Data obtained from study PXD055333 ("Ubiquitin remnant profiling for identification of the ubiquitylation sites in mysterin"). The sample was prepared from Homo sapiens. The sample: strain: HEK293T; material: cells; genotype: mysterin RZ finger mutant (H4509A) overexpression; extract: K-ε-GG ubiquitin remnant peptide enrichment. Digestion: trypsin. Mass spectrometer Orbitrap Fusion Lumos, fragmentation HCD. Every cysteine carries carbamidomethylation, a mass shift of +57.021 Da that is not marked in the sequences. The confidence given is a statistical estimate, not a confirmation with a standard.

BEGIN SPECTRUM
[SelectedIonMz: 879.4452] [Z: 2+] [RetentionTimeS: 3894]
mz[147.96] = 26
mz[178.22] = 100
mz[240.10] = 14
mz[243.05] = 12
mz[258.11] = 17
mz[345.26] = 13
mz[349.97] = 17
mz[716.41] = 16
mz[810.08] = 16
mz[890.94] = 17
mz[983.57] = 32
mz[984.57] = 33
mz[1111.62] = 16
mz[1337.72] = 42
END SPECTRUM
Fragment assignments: y5 (716.41), y8 (983.57), y10 (1111.62), y12 (1337.72), b3 (258.11), b3-18 (240.10), y8 iso1 (984.57)
Sequences that fit:
1. (ac)-AGSYPEGAPAVLADK(gg)R 90%
Modifications: acetylation on the N-terminus and a diglycine remnant of ubiquitin on K15
Monoisotopic mass: 1756.8744 Da
Mass error: +0.8 ppm
Share of listed intensity explained: 46%
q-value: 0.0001
Measured neutral mass: 1756.876 Da